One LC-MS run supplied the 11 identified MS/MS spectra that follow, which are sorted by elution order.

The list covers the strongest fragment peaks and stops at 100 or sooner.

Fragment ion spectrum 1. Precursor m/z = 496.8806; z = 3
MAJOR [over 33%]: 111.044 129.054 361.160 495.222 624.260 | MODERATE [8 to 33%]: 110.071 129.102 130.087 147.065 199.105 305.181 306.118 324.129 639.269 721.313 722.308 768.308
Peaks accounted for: {"305.18": "y3 +TGK", "495.22": "y5 +SC", "624.26": "y6 +E", "721.31": "y7 +P", "361.16": "y7++", "324.13": "b3 +EGH", "639.27": "b6 +LSD", "768.31": "b7 +E", "129.10": "y1-H2O", "130.09": "y1-NH3", "306.12": "b3-H2O", "110.07": "imm. H"}
Sequence: EGHLSDEPESCTGK - strong, 90%
Mods: none
Formula: C59H93N17O26S
Calculated monoisotopic mass: 1487.6198 Da
Precursor error: +0.1 ppm
Organism: Xenopus laevis
Measured neutral mass: 1487.620 Da

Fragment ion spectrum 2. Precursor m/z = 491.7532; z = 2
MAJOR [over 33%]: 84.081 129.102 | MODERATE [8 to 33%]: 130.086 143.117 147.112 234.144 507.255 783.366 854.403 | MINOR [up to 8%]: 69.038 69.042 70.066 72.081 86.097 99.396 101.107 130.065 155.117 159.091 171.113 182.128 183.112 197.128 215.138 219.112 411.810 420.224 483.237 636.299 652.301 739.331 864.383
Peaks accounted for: {"147.11": "y1 +K", "234.14": "y2 +S", "420.22": "y3 +W", "507.26": "y4 +S", "636.30": "y5 +E", "783.37": "y6 +F", "854.40": "y7 +A", "129.10": "y1-H2O", "130.09": "y1-NH3", "182.13": "b2-H2O", "183.11": "b2-NH3", "101.11": "a1", "483.24": "precursor-NH3++", "84.08": "imm. K-NH3", "159.09": "imm. W"}
Sequence: KAFESWSK - very strong, 99%
Mods: none
Formula: C46H67N11O13
Calculated monoisotopic mass: 981.4920 Da
Precursor error: -0.1 ppm
Measured neutral mass: 981.492 Da

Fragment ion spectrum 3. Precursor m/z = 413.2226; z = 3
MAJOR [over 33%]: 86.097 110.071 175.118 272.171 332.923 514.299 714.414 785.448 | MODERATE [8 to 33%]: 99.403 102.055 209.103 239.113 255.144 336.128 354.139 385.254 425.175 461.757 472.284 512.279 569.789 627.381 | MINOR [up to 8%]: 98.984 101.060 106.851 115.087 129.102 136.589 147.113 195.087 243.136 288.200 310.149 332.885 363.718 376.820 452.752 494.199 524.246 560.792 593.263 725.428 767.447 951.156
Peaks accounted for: {"175.12": "y1 +R", "272.17": "y2 +P", "136.59": "y2++", "385.25": "y3 +I", "514.30": "y4 +E", "627.38": "y5 +L", "714.41": "y6 +S", "785.45": "y7 +A", "461.76": "y8++ +H", "512.28": "y9++ +T", "569.79": "y10++ +D", "524.25": "b5", "255.14": "y2-NH3", "767.45": "y7-H2O", "452.75": "y8-H2O++", "560.79": "y10-H2O++", "593.26": "b6-H2O", "209.10": "int HA", "239.11": "int TH", "310.15": "int THA", "336.13": "int DTH-H2O", "354.14": "int DTH", "425.18": "int DTHA", "86.10": "imm. L/I", "102.06": "imm. E", "110.07": "imm. H"}
Sequence: VDTHASLEIPR - very strong, 99%
Mods: none
Formula: C53H88N16O18
Calculated monoisotopic mass: 1236.6463 Da
Precursor error: -0.2 ppm
Organism: Xenopus laevis
Measured neutral mass: 1236.646 Da

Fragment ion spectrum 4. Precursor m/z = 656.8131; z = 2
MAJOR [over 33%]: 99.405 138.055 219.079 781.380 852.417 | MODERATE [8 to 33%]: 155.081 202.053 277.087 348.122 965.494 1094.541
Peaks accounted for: {"781.38": "y7", "852.42": "y8 +A", "965.49": "y9 +L", "1094.54": "y10 +E", "219.08": "b2 +AM[+15.9949]", "348.12": "b3 +E", "155.08": "b2-CH4SO"}
Sequence: AM[+15.9949]ELAGSEFVSR - strong, 90%
Mods: oxidation on M2
Formula: C55H89N15O20S
Calculated monoisotopic mass: 1311.6129 Da
Precursor error: -1.0 ppm
Measured neutral mass: 1311.612 Da

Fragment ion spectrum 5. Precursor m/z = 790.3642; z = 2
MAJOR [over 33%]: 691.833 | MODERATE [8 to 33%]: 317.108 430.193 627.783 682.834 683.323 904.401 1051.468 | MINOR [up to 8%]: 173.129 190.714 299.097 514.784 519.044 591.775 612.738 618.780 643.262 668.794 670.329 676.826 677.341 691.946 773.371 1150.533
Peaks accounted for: {"904.40": "y9", "1051.47": "y10 +F", "1150.53": "y11 +V", "317.11": "b3 +DSN", "430.19": "b4 +L", "773.37": "b7 +VFP", "299.10": "b3-H2O"}
Sequence: DSNLVFPGDSSAENK - strong, 90%
Mods: none
Formula: C66H102N18O27
Calculated monoisotopic mass: 1578.7162 Da
Precursor error: -1.5 ppm
Organism: Xenopus laevis
Measured neutral mass: 1578.714 Da

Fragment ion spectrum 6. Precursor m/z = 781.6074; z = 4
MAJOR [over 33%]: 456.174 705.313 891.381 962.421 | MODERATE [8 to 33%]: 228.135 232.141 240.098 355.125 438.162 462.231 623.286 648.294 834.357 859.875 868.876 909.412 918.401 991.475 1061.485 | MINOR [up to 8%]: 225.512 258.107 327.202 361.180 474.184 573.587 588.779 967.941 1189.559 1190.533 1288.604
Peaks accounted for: {"232.14": "y2 +GR", "361.18": "y3 +E", "462.23": "y4 +T", "648.29": "y6 +AD", "705.31": "y7 +G", "834.36": "y8 +E", "891.38": "y9 +G", "962.42": "y10 +A", "1061.49": "y11 +V", "1189.56": "y12 +Q", "1288.60": "y13 +V", "258.11": "b2 +EQ", "474.18": "b4 +DT", "868.88": "b19++", "918.40": "b20++ +V", "967.94": "b21++ +V", "240.10": "b2-H2O", "355.13": "b3-H2O", "456.17": "b4-H2O", "859.88": "b19-H2O++", "909.41": "b20-H2O++", "228.14": "int VQ", "327.20": "int VVQ"}
Sequence: EQDTPAEGHVGGTGQGAGSVVQVAGEGADTEGR - strong, 90%
Mods: none
Formula: C125H199N41O53
Calculated monoisotopic mass: 3122.4137 Da
Precursor error: -4.2 ppm
Measured neutral mass: 3122.400 Da

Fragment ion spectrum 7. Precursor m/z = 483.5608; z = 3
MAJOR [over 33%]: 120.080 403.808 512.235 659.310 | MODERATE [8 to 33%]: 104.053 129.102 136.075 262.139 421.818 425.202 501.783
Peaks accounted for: {"262.14": "y2 +DK", "425.20": "y3 +Y", "512.24": "y4 +S", "659.31": "y5 +F", "129.10": "y1-H2O", "104.05": "imm. M", "120.08": "imm. F", "136.08": "imm. Y"}
Sequence: KWWASMFSYDK - strong, 90%
Mods: none
Formula: C70H93N15O17S
Calculated monoisotopic mass: 1447.6595 Da
Precursor error: +0.8 ppm
Measured neutral mass: 1447.661 Da

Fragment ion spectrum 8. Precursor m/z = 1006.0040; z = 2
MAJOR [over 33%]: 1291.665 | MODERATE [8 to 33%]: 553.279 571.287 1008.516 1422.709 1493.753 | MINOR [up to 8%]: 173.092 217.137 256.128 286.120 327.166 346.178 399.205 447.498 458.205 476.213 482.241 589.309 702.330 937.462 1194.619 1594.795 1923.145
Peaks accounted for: {"937.46": "y8", "1008.52": "y9 +A", "1194.62": "y11 +SV", "1291.67": "y12 +P", "1422.71": "y13 +M", "1493.75": "y14 +A", "1594.80": "y15 +T", "346.18": "b3 +MLT", "589.31": "b6 +ATA", "399.21": "b4-H2O", "571.29": "b6-H2O", "702.33": "b7-H2O", "217.14": "a2", "173.09": "int TA", "476.21": "int QSPY"}
Sequence: MLTATAMPSVATSVQSPYR - strong, 90%
Mods: none
Formula: C86H143N23O28S2
Calculated monoisotopic mass: 2009.9914 Da
Precursor error: +1.0 ppm
Measured neutral mass: 2009.993 Da

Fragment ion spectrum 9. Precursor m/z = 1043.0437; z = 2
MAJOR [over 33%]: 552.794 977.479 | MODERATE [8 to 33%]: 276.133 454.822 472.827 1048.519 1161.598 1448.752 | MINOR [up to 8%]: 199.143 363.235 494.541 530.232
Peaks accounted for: {"977.48": "y9", "1048.52": "y10 +A", "1161.60": "y11 +L", "1448.75": "y14 +SSL", "199.14": "b2 +VV", "530.23": "int PMSVD"}
Sequence: VVFQYSSLLAPMSVDAVMK - strong, 90%
Mods: none
Formula: C95H153N21O27S2
Calculated monoisotopic mass: 2084.0686 Da
Precursor error: +2.0 ppm
Organism: Xenopus laevis
Measured neutral mass: 2084.073 Da

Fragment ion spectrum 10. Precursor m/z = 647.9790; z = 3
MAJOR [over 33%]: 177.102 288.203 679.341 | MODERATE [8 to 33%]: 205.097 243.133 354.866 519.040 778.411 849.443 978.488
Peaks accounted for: {"288.20": "y2 +IR", "679.34": "y5 +FED", "778.41": "y6 +V", "849.44": "y7 +A", "978.49": "y8 +E", "205.10": "b2 +GF", "177.10": "a2", "243.13": "int IE"}
Sequence: GFETADMVIEAVFEDIR - strong, 90%
Mods: none
Formula: C86H132N20O29S
Calculated monoisotopic mass: 1940.9190 Da
Precursor error: -2.0 ppm
Measured neutral mass: 1940.915 Da

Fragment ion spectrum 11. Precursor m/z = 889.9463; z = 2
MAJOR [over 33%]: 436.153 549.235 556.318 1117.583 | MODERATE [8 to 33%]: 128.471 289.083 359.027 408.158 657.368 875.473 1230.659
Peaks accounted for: {"556.32": "y5", "657.37": "y6 +T", "875.47": "y8 +FA", "1117.58": "y11 +GNA", "1230.66": "y12 +L", "289.08": "b2 +[+42.0106]-MD", "436.15": "b3 +F", "549.24": "b4 +L", "408.16": "a3"}
Sequence: [+42.0106]-MDFLLGNAFATPVGQR - strong, 90%
Mods: acetylation on the N-terminus
Formula: C80H123N21O23S
Calculated monoisotopic mass: 1777.8821 Da
Precursor error: -2.3 ppm
Measured neutral mass: 1777.878 Da

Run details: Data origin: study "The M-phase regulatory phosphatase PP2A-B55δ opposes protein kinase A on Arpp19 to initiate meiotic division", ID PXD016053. Sample: Xenopus laevis. Proteins trypsin-digested overnight, desalted on ZipTip C18; nanoLC (50 cm PepMap C18, 98 min gradient) on Q Exactive Plus, full scan 70,000 resolution, HCD Top20 data-dependent MS/MS. The proteins had been digested by trypsin. The mass spectrometer used for acquisition was Q Exactive Plus.